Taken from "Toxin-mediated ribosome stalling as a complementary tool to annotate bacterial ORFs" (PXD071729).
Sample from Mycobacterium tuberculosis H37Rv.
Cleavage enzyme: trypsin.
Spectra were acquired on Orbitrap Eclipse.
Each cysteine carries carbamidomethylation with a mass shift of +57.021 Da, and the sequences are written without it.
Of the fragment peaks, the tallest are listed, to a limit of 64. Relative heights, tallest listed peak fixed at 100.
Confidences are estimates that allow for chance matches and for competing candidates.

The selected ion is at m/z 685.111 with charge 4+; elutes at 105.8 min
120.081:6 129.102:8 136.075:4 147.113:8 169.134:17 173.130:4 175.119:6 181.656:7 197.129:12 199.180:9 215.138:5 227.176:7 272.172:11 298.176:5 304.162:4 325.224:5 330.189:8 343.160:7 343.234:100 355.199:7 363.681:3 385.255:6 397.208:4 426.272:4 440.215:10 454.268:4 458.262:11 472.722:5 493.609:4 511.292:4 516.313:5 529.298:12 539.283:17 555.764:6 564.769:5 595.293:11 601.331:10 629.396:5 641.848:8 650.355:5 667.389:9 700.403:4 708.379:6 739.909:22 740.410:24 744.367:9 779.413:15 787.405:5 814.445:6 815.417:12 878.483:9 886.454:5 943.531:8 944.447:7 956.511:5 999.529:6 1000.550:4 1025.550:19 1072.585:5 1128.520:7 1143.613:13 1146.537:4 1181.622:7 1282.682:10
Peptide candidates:
1) VRDTNTGAETTLPVTGVFVAIGHEPR: confident
Modified residues: none
Elemental formula: C119H193N35O39
Theoretical neutral mass: 2736.4195 Da
Share of listed intensity explained: 36%
Backbone bonds with an ion: 12 of 25
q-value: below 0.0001
Protein match: Thioredoxin reductase (trxB, P9WHH1)
Protein's organism: Mycobacterium tuberculosis
Identified fragments: 740.41 -> y(14) 2+ isotope; 739.91 -> y(14) 2+; 1025.55 -> y(9); 779.41 -> y(7); 595.29 -> y(5); 272.17 -> y(2); 1282.68 -> y(12); 601.33 -> PVTGVF internal; 878.48 -> y(8); 744.37 -> b(7); 641.85 -> y(12) 2+; 944.45 -> b(9); 355.20 -> PVTG internal; 1128.52 -> b(11)-H2O; 708.38 -> y(6); 120.08 -> b(2)-NH3 2+; 175.12 -> y(1); 564.77 -> b(11)-H2O 2+; 298.18 -> PVT internal; 472.72 -> b(9) 2+; 454.27 -> PVTGV internal; 1146.54 -> b(11); 493.61 -> y(14) 3+; 363.68 -> b(7)-H2O 2+
Likely also present: LLAEQWLLVER, charge 2, m/z 685.40; its peaks: 227.18 -> b(2); 304.16 -> y(2); 516.31 -> y(4); 629.40 -> y(5); 943.53 -> y(7); 1143.61 -> y(9)